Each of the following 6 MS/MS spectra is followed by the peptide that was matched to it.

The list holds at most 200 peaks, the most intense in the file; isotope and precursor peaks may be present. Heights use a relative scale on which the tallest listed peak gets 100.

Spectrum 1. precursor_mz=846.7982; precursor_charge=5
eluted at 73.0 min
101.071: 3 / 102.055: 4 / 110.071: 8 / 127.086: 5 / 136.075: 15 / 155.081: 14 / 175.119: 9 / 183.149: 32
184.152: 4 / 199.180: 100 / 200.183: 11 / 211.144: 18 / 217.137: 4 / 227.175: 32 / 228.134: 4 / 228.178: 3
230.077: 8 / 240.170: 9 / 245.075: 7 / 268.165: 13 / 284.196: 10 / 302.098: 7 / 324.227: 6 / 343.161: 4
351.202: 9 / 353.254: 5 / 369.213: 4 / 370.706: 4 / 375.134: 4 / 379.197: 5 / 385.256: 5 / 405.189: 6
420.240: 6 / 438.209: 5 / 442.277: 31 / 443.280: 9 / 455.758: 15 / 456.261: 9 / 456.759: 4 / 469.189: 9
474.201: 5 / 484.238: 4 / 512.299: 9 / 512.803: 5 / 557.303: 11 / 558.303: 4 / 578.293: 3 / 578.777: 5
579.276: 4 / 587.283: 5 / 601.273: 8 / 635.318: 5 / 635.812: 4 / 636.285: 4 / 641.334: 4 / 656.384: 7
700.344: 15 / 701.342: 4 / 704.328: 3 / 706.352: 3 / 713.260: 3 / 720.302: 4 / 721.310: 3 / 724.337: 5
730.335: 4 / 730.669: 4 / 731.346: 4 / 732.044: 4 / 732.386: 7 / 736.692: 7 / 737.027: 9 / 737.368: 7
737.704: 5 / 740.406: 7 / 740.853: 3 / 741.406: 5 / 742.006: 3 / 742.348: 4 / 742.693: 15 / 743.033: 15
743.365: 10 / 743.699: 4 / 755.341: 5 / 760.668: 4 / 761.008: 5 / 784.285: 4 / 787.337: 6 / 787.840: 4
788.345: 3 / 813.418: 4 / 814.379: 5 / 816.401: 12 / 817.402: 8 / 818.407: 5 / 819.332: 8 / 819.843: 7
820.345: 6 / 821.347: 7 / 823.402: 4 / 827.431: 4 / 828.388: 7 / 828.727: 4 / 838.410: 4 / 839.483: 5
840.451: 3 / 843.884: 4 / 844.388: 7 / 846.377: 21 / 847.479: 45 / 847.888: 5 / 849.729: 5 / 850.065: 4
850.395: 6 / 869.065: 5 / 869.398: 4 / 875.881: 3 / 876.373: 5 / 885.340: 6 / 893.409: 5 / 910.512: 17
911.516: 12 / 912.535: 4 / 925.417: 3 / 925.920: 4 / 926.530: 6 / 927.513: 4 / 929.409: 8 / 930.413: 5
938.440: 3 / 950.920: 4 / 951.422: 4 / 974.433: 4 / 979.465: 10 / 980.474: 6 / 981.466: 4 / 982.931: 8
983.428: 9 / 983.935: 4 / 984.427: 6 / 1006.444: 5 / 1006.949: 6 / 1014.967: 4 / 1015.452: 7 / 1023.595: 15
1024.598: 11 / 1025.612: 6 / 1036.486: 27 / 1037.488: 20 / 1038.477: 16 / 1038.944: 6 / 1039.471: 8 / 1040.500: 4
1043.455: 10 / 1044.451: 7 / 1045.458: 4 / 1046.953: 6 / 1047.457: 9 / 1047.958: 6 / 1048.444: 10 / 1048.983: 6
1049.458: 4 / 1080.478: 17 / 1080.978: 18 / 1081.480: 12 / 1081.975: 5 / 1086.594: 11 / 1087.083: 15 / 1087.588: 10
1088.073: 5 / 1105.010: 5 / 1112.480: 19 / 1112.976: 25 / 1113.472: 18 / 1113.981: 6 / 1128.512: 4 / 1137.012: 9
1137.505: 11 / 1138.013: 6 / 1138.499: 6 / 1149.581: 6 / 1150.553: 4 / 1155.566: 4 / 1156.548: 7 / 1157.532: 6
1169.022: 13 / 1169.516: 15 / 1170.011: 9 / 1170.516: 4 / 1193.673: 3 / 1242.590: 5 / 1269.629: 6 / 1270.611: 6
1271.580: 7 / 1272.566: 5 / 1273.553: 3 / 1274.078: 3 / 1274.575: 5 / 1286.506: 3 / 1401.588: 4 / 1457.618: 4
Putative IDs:
- IIGATAHYVNDNLDEGPIIMQDVIHVDHTYTAEDM[Oxidation]M[Oxidation]R | good, 90%
Annotation:
101.07: immonium Q
102.06: immonium E
110.07: immonium H
136.08: immonium Y
175.12: y1
199.18: a2
200.18: a2 M+1
227.18: b2
228.18: b2 M+1
268.17: internal GPI
284.20: b3
302.10: internal DEG
324.23: internal PII
343.16: internal DNL
375.13: internal MQD
405.19: y3-CH4SO
469.19: y3
474.20: internal MQDV
578.29: b11++
635.32: b12++
713.26: y5
720.30: y6-CH4SO
721.31: y6-CH4SO M+1
740.85: b14-NH3++
784.29: y6
787.34: y13-CH4SO++
787.84: y13-CH4SO++ M+1
788.35: y13-CH4SO++ M+2
819.33: y13++
821.35: y7-CH4SO
827.43: b8
843.88: y14-CH4SO++
844.39: y14-CH4SO++ M+1
849.73: y21+++
850.07: y21+++ M+1
850.40: y21+++ M+2
875.88: y14++
885.34: y7
893.41: y15-CH4SO++
925.42: y15++
925.92: y15++ M+1
974.43: y16-NH3++
982.93: y16++
983.43: y16++ M+1
983.94: y16++ M+2
1046.95: y17++
1047.46: y17++ M+1
1047.96: y17++ M+2
1080.48: y18-CH4SO++
1080.98: y18-CH4SO++ M+1
1081.48: y18-CH4SO++ M+2
1081.98: y18-CH4SO++ M+3
1112.48: y18++
1112.98: y18++ M+1
1113.47: y18++ M+2
1113.98: y18++ M+3
1137.01: y19-CH4SO++
1137.51: y19-CH4SO++ M+1
1138.01: y19-CH4SO++ M+2
1149.58: b31+++
1155.57: b11
1169.02: y19++
1169.52: y19++ M+1
1170.01: y19++ M+2
1170.52: y19++ M+3
1269.63: b12
1274.08: y21++
1274.58: y21++ M+1
1286.51: y10

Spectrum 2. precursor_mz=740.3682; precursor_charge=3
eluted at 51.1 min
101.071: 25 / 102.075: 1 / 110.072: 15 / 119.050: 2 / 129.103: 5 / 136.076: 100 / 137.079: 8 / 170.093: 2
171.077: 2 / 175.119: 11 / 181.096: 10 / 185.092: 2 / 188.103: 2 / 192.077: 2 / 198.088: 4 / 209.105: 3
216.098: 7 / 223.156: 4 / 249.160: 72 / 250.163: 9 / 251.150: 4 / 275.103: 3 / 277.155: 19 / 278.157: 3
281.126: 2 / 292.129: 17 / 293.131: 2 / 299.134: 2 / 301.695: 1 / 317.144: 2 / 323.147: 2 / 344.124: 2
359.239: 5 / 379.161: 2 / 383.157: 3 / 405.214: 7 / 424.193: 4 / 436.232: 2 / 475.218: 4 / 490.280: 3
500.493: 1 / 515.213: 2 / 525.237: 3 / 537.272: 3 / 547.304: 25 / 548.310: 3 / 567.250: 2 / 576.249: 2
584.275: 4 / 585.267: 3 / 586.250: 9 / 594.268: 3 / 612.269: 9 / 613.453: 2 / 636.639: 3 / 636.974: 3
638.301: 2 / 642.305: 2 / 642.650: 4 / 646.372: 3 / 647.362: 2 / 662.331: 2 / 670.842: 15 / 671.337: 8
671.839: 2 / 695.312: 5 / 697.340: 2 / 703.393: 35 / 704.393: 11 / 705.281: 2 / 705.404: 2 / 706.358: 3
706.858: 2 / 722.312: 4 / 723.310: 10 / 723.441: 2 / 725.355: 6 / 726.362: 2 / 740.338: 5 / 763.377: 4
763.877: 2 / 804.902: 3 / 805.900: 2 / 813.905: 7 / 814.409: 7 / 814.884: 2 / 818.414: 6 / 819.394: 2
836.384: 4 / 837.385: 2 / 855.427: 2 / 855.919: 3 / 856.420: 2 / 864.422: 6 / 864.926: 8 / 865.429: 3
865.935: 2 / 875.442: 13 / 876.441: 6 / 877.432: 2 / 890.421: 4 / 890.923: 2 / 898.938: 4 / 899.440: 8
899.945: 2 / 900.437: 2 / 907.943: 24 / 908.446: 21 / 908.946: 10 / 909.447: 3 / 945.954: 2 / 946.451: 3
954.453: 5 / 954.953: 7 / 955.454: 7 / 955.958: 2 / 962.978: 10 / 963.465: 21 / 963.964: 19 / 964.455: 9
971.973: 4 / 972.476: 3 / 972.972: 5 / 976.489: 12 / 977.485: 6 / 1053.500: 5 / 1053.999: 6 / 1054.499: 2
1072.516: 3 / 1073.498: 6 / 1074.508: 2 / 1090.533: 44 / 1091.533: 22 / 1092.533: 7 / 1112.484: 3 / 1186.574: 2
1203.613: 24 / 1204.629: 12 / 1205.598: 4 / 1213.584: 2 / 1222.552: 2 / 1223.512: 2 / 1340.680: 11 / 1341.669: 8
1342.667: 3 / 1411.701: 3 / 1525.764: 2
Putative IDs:
- IYQSTTNAHINTGDGVGMAIR | firm, 99%
Annotation:
101.07: immonium Q
102.08: immonium Q M+1
110.07: immonium H
136.08: immonium Y
137.08: immonium Y M+1
175.12: y1
188.10: internal QS-CO
198.09: internal QS-H2O
209.11: internal AH
216.10: internal QS
223.16: internal HI-CO
249.16: a2
250.16: a2 M+1
251.15: internal HI
277.16: b2
278.16: b2 M+1
292.13: internal YQ
293.13: internal YQ M+1
299.13: internal QST-H2O
317.14: internal QST
323.15: internal NAH
359.24: y3
379.16: internal YQS
405.21: b3
424.19: internal TNAH
436.23: internal NAHI
475.22: b4-NH3
490.28: y4
547.30: y5
548.31: y5 M+1
646.37: y6
662.33: y13-NH3++
670.84: y13++
671.34: y13++ M+1
671.84: y13++ M+2
703.39: y7
704.39: y7 M+1
706.36: y14++
706.86: y14++ M+1
763.38: y15++
763.88: y15++ M+1
804.90: y16-H2O++
813.91: y16++
814.41: y16++ M+1
818.41: y8
855.43: y17-H2O++
855.92: y17-NH3++
856.42: y17-NH3++ M+1
864.42: y17++
864.93: y17++ M+1
865.43: y17++ M+2
865.94: y17++ M+3
875.44: y9
876.44: y9 M+1
898.94: y18-H2O++
899.44: y18-NH3++
899.95: y18-NH3++ M+1
907.94: y18++
908.45: y18++ M+1
908.95: y18++ M+2
909.45: y18++ M+3
962.98: y19-H2O++
963.47: y19-NH3++
963.96: y19-NH3++ M+1
971.97: y19++
972.48: y19++ M+1
972.97: y19++ M+2
976.49: y10
977.49: y10 M+1
1053.50: y20++
1054.00: y20++ M+1
1054.50: y20++ M+2
1072.52: y11-H2O
1073.50: y11-NH3
1074.51: y11-NH3 M+1
1090.53: y11
1091.53: y11 M+1
1092.53: y11 M+2
1203.61: y12
1340.68: y13
1411.70: y14
1525.76: y15

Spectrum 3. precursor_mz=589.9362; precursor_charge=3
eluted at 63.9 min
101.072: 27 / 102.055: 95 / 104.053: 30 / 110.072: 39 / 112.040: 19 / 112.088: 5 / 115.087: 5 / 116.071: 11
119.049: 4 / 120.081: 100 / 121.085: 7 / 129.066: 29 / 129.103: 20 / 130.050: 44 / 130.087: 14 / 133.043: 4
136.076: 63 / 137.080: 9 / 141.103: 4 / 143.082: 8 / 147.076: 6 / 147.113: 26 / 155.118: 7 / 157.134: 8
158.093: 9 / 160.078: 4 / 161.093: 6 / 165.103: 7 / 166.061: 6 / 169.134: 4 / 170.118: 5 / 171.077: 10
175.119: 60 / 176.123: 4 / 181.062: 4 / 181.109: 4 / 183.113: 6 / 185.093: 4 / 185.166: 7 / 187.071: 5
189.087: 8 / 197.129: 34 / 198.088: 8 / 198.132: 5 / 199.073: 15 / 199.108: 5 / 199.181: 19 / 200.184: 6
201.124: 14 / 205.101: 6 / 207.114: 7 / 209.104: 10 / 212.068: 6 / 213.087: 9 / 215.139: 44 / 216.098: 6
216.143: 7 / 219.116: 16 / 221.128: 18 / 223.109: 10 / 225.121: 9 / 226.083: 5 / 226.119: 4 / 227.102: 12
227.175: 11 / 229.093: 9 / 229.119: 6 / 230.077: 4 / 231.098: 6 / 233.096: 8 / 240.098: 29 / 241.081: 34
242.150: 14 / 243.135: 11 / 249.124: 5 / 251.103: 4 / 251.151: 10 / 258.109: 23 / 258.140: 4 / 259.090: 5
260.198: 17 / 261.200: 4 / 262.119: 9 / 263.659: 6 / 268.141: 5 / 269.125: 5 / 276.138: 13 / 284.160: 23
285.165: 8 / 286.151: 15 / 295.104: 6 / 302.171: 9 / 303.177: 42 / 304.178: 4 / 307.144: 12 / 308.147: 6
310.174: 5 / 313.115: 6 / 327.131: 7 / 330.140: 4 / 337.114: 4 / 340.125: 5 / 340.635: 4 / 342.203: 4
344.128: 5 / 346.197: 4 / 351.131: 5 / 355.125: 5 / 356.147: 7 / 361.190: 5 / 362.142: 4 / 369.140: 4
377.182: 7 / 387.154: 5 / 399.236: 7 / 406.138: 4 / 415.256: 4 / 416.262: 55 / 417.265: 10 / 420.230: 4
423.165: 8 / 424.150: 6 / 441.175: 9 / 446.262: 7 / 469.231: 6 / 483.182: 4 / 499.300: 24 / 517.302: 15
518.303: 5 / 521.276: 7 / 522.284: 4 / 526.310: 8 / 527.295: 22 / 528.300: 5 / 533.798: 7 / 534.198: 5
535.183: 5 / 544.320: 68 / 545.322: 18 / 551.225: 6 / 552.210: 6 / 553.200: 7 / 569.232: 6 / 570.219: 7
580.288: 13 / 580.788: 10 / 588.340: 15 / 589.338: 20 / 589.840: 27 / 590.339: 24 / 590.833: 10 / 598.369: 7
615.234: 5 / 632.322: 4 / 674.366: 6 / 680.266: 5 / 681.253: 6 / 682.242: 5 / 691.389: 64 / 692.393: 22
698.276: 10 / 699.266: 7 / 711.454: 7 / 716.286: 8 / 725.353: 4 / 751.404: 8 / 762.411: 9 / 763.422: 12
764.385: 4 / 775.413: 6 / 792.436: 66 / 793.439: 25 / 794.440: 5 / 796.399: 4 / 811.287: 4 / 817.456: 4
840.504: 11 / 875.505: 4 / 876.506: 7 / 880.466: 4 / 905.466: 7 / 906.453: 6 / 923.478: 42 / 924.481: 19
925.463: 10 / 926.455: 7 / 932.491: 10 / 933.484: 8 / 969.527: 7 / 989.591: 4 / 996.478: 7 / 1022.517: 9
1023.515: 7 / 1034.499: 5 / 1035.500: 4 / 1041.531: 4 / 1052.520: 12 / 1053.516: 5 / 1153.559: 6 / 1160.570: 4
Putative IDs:
- [Acetyl]-SEQNNTEMTFQIQR | good, 95%
Annotation:
101.07: immonium Q
102.06: a1
104.05: immonium M
112.09: immonium R-NH3
120.08: immonium F
121.09: immonium F M+1
130.05: b1
158.09: y1-NH3
175.12: y1
176.12: y1 M+1
198.09: internal NT-H2O
205.10: internal MT-CO
216.10: internal NT
221.13: internal TF-CO
229.09: internal NN
231.10: a2
233.10: internal MT
240.10: internal EQ-H2O
241.08: b2-H2O
242.15: internal QI
249.12: internal TF
258.11: internal EQ
259.09: b2
285.17: y2-H2O
286.15: y2-NH3
303.18: y2
304.18: y2 M+1
330.14: internal NNT
346.20: y5++
369.14: b3-H2O
377.18: internal TFQ
387.15: b3
399.24: y3-NH3
416.26: y3
417.27: y3 M+1
483.18: b4-H2O
526.31: y4-H2O
527.30: y4-NH3
528.30: y4-NH3 M+1
544.32: y4
545.32: y4 M+1
615.23: b5
674.37: y5-NH3
691.39: y5
692.39: y5 M+1
698.28: b6-H2O
716.29: b6
775.41: y6-NH3
792.44: y6
793.44: y6 M+1
794.44: y6 M+2
905.47: y7-H2O
906.45: y7-NH3
923.48: y7
924.48: y7 M+1
1052.52: y8
1053.52: y8 M+1
1153.56: y9

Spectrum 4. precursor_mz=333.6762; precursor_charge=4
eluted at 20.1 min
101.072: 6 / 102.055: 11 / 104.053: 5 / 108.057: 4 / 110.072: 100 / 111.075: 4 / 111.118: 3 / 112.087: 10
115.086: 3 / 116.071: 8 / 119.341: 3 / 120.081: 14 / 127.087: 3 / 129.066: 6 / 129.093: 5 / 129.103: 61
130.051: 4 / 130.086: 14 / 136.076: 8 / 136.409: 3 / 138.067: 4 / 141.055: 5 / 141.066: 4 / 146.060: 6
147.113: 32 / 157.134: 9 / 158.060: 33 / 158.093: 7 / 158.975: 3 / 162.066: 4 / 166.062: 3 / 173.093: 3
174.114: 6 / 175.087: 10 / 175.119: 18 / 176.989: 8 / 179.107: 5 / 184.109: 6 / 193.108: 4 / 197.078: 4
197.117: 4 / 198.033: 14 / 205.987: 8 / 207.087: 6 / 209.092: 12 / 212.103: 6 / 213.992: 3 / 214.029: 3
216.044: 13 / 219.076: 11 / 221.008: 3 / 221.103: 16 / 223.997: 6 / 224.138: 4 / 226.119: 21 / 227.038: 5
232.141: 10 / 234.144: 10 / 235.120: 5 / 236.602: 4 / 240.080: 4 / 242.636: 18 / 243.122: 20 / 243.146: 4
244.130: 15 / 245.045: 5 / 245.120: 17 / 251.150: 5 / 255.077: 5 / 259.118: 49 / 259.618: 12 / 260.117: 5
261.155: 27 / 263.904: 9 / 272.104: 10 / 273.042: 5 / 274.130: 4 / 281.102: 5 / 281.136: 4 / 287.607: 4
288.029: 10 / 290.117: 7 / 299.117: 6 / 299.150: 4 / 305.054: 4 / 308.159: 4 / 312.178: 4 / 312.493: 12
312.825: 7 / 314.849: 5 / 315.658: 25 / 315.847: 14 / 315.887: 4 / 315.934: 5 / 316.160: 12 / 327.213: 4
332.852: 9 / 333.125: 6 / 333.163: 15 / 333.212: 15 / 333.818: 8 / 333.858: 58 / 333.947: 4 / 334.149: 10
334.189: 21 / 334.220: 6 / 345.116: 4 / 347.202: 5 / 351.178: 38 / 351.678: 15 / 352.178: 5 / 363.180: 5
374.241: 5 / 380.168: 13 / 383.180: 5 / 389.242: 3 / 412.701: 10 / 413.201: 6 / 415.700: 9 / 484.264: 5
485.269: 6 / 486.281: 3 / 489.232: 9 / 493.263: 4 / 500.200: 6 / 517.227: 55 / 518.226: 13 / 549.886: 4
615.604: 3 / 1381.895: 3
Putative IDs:
- HGANHLAEQLNK | firm, 99%
Annotation:
101.07: immonium Q
102.06: immonium E
110.07: immonium H
111.08: immonium H M+1
129.10: y1-H2O
130.09: y1-NH3
147.11: y1
243.15: y2-H2O
244.13: y2-NH3
259.12: b5++
259.62: b5++ M+1
260.12: b5++ M+2
261.16: y2
315.66: b6++
351.18: b7++
351.68: b7++ M+1
352.18: b7++ M+2
374.24: y3
380.17: b4
415.70: b8++
485.27: y4-NH3
489.23: a5
500.20: b5-NH3
517.23: b5
518.23: b5 M+1

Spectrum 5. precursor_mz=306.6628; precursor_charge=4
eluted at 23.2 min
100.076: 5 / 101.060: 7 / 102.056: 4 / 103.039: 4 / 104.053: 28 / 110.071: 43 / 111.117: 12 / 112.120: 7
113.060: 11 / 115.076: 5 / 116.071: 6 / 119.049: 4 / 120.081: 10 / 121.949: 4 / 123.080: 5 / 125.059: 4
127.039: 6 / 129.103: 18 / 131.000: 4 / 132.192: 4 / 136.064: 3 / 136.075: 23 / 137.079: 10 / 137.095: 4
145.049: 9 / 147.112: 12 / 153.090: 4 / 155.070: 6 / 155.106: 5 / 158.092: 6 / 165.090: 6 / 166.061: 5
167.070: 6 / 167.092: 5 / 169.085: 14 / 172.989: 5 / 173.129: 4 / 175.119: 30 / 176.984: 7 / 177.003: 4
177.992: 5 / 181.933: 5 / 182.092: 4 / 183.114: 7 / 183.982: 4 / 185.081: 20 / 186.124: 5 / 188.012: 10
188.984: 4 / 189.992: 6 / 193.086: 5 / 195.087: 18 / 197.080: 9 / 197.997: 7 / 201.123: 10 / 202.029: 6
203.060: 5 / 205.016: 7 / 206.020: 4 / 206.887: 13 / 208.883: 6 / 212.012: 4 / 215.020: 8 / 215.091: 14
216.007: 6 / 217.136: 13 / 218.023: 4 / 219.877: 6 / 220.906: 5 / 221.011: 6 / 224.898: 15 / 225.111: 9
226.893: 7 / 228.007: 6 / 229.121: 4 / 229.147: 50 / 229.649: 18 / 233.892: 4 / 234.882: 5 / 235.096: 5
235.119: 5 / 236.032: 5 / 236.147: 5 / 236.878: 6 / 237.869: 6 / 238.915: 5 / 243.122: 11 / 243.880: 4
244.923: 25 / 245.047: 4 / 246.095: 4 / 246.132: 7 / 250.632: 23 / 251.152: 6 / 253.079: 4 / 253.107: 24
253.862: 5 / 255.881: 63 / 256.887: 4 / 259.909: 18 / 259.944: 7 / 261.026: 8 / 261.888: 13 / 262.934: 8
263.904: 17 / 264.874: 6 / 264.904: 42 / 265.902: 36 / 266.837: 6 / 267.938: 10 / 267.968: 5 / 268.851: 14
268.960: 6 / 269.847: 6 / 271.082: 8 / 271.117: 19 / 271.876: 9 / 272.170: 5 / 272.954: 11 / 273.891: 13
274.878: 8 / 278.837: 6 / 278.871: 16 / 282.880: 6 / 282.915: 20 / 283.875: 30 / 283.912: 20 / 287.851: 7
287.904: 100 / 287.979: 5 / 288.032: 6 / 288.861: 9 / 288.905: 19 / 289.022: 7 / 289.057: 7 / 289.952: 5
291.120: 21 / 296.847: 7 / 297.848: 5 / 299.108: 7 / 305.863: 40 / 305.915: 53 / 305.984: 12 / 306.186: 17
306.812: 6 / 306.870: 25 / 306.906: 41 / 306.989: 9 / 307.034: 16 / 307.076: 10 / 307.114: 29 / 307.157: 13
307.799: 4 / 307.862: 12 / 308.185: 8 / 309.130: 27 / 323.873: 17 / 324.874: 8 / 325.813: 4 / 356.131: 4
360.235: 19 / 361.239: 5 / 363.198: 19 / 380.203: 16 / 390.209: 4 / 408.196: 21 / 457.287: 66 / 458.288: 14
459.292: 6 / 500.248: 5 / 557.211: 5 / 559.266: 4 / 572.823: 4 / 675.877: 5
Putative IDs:
- HGNVMLDPGKR | good, 95%
Annotation:
104.05: immonium M
110.07: immonium H
155.07: b3++
158.09: y1-NH3
167.09: a2
175.12: y1
195.09: b2
229.15: y4++
229.65: y4++ M+1
291.12: b3-H2O
309.13: b3
360.24: y3
361.24: y3 M+1
380.20: a4
408.20: b4
457.29: y4
458.29: y4 M+1
459.29: y4 M+2

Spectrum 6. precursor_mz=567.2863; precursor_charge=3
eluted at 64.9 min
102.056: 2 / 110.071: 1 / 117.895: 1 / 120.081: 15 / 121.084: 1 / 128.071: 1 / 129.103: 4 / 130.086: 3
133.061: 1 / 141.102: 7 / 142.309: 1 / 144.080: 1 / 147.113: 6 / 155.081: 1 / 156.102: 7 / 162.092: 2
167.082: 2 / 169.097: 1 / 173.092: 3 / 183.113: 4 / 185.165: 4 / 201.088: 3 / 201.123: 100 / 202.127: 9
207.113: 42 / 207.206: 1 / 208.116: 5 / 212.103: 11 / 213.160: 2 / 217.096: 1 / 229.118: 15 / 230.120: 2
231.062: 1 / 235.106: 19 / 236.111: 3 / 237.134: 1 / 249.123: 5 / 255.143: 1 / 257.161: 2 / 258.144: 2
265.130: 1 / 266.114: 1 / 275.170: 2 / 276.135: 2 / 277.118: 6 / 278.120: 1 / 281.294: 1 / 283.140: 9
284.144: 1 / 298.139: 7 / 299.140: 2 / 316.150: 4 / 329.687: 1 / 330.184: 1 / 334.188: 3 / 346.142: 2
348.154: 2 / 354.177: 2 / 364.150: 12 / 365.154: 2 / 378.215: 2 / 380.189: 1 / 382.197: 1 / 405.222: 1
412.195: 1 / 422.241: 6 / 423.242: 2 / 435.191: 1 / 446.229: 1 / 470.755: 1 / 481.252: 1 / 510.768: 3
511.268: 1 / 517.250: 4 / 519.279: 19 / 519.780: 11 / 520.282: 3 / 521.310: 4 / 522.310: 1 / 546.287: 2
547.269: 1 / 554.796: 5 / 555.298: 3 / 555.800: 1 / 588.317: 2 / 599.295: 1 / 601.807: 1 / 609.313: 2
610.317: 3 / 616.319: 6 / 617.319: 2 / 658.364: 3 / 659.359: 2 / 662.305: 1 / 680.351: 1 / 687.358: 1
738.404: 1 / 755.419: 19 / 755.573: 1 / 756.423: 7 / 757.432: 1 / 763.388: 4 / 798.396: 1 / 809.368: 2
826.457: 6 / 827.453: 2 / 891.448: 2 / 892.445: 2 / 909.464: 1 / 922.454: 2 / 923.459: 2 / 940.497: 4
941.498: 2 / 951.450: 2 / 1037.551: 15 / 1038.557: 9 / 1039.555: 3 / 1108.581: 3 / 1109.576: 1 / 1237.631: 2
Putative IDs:
- DISFEAPNAPHVFQK | firm, 99%
Annotation:
102.06: immonium E
110.07: immonium H
120.08: immonium F
121.08: immonium F M+1
129.10: y1-H2O
130.09: y1-NH3
141.10: internal AP-CO
147.11: y1
169.10: internal AP
173.09: internal EA-CO
201.09: internal EA
201.12: a2
202.13: a2 M+1
207.11: internal SF-CO
208.12: internal SF-CO M+1
212.10: internal PN
217.10: internal SF-H2O
229.12: b2
230.12: b2 M+1
235.11: internal SF
236.11: internal SF M+1
237.13: internal HV
249.12: internal FE-CO
257.16: y2-H2O
258.14: y2-NH3
275.17: y2
276.14: internal FQ
277.12: internal FE
278.12: internal FE M+1
283.14: internal APN
284.14: internal APN M+1
298.14: b3-H2O
299.14: b3-H2O M+1
316.15: b3
329.69: y5++
334.19: internal PHV
346.14: internal SFE-H2O
348.15: internal FEA
354.18: internal APNA
364.15: internal SFE
365.15: internal SFE M+1
378.22: y6++
380.19: internal PNAP
405.22: y7-NH3++
422.24: y3
423.24: y3 M+1
470.76: y8++
481.25: internal PHVF
510.77: y9-NH3++
511.27: y9-NH3++ M+1
517.25: internal PNAPH
519.28: y9++
519.78: y9++ M+1
520.28: y9++ M+2
521.31: y4
522.31: y4 M+1
546.29: y10-NH3++
554.80: y10++
555.30: y10++ M+1
555.80: y10++ M+2
609.31: internal PHVFQ
610.32: y11-H2O++
616.32: internal PNAPHV
617.32: internal PNAPHV M+1
658.36: y5
755.42: y6
756.42: y6 M+1
757.43: y6 M+2
826.46: y7
827.45: y7 M+1
940.50: y8
941.50: y8 M+1
1037.55: y9
1038.56: y9 M+1
1039.56: y9 M+2
1108.58: y10
1109.58: y10 M+1
1237.63: y11

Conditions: The proteins underwent trypsin digestion. The measurements used Q Exactive HF as the mass spectrometer and HCD for fragmentation.